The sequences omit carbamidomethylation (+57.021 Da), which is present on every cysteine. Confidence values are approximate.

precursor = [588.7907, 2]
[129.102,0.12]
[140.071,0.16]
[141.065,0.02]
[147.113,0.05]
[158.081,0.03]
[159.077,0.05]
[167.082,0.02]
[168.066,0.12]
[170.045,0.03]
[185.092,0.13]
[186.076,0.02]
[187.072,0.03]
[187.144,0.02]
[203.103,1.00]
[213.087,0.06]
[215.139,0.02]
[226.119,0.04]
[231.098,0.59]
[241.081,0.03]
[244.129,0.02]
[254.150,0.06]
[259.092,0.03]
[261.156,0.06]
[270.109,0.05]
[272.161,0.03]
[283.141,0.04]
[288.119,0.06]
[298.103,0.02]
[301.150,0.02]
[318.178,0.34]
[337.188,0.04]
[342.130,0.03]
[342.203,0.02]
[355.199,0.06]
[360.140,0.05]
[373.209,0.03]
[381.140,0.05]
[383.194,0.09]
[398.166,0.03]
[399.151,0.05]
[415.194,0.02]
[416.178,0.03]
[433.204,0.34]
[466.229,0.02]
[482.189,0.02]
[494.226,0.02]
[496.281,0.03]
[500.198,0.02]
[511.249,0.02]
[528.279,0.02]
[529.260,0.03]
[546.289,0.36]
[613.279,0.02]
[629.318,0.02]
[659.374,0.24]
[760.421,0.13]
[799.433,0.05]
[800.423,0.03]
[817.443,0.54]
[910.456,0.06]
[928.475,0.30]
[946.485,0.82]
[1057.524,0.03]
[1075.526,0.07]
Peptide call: TEEGTLLDGNK
Est. probability: 99%
Mods: none; Formula: C48H81N13O21; Calculated mass: 1175.5670 Da; Precursor error: -0.1 ppm; Matched intensity: 84%; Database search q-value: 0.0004; Source protein: Uncharacterized protein LOC113493678 isoform X1 (LOC113493678, A0A7E5VGM4); Position in protein: 157-167; Species: Trichoplusia ni; Specificity: one end was not made by the enzyme
Fragment matches: {"a2": 203.103, "y9": 946.485, "b2": 231.098, "y8": 817.443, "y5": 546.289, "y4": 433.204, "y3": 318.178, "y9-H2O": 928.475, "y6": 659.374, "y7": 760.421, "y1-H2O": 129.102, "y10": 1075.526, "y2": 261.156, "int EGT": 288.119, "b2-H2O": 213.087, "int GTL-H2O": 254.150, "y8-H2O": 799.433, "b3": 360.140, "int EGT-H2O": 270.109, "b4-H2O": 399.151, "y1": 147.113, "int GT": 159.077, "y5-NH3": 529.260, "int EE": 259.092, "y4-NH3": 416.178, "int EG": 187.072, "b3-H2O": 342.130, "y10-H2O": 1057.524, "y8-NH3": 800.423, "int EE-H2O": 241.081, "int GTL": 272.161, "y2-NH3": 244.129, "y3-NH3": 301.150, "int TL": 215.139, "b5-H2O": 500.198, "int GT-H2O": 141.065, "y5-H2O": 528.279, "int LLD": 342.203, "y4-H2O": 415.194, "int TL-CO": 187.144, "b6-H2O": 613.279}

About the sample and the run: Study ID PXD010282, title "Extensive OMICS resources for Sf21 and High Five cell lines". The study covers Spodoptera frugiperda and Trichoplusia ni. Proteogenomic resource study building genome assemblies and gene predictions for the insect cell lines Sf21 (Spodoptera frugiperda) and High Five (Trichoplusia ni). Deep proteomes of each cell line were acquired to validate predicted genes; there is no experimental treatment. The sample: strain: High Five; material: cells; extract: tryptic peptides, high pH reversed-phase prefractionated; method: MaxQuant Andromeda peak list, HCD FTMS. The protein sample was treated with trypsin for digestion. Fragment peaks have been charge-reduced to 1+ wherever their charge could be determined.